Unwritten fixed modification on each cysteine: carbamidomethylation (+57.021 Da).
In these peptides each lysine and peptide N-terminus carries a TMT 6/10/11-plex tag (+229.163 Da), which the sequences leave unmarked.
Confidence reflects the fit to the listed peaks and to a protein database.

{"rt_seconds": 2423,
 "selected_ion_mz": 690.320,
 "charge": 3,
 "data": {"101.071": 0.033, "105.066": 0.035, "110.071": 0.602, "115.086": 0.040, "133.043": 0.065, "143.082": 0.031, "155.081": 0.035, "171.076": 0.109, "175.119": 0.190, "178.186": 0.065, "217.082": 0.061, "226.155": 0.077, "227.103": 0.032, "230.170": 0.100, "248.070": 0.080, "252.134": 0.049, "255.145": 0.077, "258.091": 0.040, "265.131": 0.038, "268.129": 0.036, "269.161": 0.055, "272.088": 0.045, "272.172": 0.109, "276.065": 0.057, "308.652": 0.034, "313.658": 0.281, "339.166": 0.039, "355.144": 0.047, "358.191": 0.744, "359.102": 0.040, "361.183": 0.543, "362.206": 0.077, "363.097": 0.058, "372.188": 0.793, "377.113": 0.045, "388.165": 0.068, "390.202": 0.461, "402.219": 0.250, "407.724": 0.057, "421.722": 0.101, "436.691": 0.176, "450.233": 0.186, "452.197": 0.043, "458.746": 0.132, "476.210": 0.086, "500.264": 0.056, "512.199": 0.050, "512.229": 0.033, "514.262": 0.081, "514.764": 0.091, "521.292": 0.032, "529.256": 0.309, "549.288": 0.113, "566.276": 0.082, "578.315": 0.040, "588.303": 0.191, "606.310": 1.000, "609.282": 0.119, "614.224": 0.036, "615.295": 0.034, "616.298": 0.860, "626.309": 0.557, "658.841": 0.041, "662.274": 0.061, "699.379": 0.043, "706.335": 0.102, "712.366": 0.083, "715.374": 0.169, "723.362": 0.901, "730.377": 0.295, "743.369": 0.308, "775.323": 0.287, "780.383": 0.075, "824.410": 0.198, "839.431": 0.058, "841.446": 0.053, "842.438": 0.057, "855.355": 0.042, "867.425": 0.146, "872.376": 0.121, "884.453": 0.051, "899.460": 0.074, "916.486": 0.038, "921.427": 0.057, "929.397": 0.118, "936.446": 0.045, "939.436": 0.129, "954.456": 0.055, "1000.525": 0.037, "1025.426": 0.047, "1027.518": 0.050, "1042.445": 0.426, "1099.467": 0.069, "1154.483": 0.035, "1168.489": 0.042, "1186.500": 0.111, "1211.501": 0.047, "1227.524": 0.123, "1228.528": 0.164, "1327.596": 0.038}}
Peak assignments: 175.119 -> y1 +R, 361.183 -> y3 +GE, 476.210 -> y4 +D, 662.274 -> y6 +GE, 775.323 -> y7 +P[+15.9949], 388.165 -> y7^2, 872.376 -> y8 +P, 436.691 -> y8^2, 929.397 -> y9 +G, 1042.445 -> y10 +P[+15.9949], 1227.524 -> y12 +GQ, 402.219 -> b2 +GD, 549.288 -> b3 +F, 606.310 -> b4 +G, 743.369 -> b5 +H, 372.188 -> b5^2, 842.438 -> b6 +V, 421.722 -> b6^2, 899.460 -> b7 +G, 450.233 -> b7^2, 1027.518 -> b8 +Q, 514.262 -> b8^2, 855.355 -> y8-NH3, 1025.426 -> y10-NH3, 588.303 -> b4-H2O, 521.292 -> a3, 578.315 -> a4, 715.374 -> a5, 143.082 -> int(P[+15.9949]G-CO), 155.081 -> int(GP), 171.076 -> int(P[+15.9949]G), 268.129 -> int(P[+15.9949]GP), 512.199 -> int(PP[+15.9949]GED), 101.071 -> imm Q, 110.071 -> imm H, 230.170 -> whole tag, 514.764 -> b8^2 13C, 1228.528 -> y12 13C
Call: GDFGHVGQP[+15.9949]GPP[+15.9949]GEDGER - good, 90%
Modifications: oxidation on P9 and oxidation on P12
Elemental formula: C84[13C]4H130N25[15N]O32
Calculated monoisotopic mass: 2067.9449 Da
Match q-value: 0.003
Residues the ladder does not order: G1-D2, G13-E14, G16-E17

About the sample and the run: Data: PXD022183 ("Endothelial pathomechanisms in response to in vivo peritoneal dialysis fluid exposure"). Derived from Homo sapiens. Enzymatic digestion was performed using trypsin. For these measurements the instrument was Q Exactive and fragmentation was done by HCD.